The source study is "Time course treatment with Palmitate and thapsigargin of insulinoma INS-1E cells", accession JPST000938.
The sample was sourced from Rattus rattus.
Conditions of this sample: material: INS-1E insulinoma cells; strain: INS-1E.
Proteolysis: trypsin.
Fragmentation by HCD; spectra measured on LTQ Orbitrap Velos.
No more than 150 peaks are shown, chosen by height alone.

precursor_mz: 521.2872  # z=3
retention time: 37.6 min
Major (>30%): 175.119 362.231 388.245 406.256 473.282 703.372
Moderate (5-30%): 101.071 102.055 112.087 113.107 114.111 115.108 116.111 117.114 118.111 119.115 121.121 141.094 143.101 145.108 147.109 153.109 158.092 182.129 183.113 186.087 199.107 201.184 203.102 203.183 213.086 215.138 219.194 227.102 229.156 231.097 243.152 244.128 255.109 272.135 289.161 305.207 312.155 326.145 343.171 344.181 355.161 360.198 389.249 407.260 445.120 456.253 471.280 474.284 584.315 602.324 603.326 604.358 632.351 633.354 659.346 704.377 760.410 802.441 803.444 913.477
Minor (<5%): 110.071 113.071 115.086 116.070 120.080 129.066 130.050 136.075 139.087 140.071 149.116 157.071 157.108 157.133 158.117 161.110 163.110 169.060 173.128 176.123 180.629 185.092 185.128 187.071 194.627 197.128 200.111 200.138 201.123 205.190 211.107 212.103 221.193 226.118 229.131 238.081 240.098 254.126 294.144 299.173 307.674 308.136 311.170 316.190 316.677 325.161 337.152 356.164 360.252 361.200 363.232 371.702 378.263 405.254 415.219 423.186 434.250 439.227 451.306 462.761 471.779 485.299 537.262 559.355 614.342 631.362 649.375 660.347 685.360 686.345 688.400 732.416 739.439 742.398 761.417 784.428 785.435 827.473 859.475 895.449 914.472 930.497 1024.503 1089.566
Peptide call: (itraq8)-TPEQVTEIANR
Posterior probability: 99%
Other possibilities: none in contention
Modifications: an iTRAQ 8-plex tag on the N-terminus; Chemical formula: C59[13C]7H112N19[15N]O23; Calculated monoisotopic mass: 1560.8414 Da; Precursor mass error: -1.1 ppm; Bond coverage: 9 of 10; From protein: Mitochondrial import inner membrane translocase subunit TIM50 (Timm50, D3ZJX5); Position in protein: 33-43; Observed mass: 1560.840 Da
Marked peaks: 406.256 = b_1; 703.372 = y_6; 473.282 = y_4; 175.119 = y_1; 632.351 = b_3; 231.097 = internal TE; 227.102 = internal PE; 360.198 = y_3; 602.324 = y_5; 118.111 = reporter; 355.161 = internal PEQ; 119.115 = reporter; 272.135 = y_2-NH3; 116.111 = reporter; 199.107 = internal PE-CO; 121.121 = reporter; 101.071 = immonium Q; 117.114 = reporter; 760.410 = b_4; 115.108 = reporter; 114.111 = reporter; 113.107 = reporter; 704.377 = y_6 M+1; 802.441 = y_7; 203.102 = internal TE-CO; 183.113 = internal VT-H2O; 158.092 = y_1-NH3; 343.171 = y_3-NH3; 305.207 = cleaved tag; 102.055 = immonium E; 407.260 = b_1 M+1; 584.315 = y_5-H2O; 289.161 = y_2; 474.284 = y_4 M+1; 344.181 = internal TEI; 112.087 = immonium R-NH3; 603.326 = y_5 M+1; 604.358 = a_3; 213.086 = internal TE-H2O; 456.253 = y_4-NH3; 913.477 = y_8-NH3; 633.354 = b_3 M+1; 186.087 = internal AN; 803.444 = y_7 M+1; 732.416 = a_4; 859.475 = b_5; 1089.566 = b_7; 742.398 = b_4-H2O; 761.417 = b_4 M+1; 930.497 = y_8; 378.263 = a_1; 185.128 = internal IA; 337.152 = internal PEQ-H2O; 361.200 = y_3 M+1; 614.342 = b_3-H2O; 686.345 = y_6-NH3; 356.164 = internal PEQ M+1; 685.360 = y_6-H2O; 485.299 = b_2-H2O; 201.123 = internal VT; 157.133 = internal IA-CO; 173.128 = internal VT-CO; 176.123 = y_1 M+1; 415.219 = internal TEIA; 784.428 = y_7-H2O; 299.173 = internal IAN; 914.472 = y_8-NH3 M+1; 200.111 = internal PE-CO M+1; 157.108 = y_1-H2O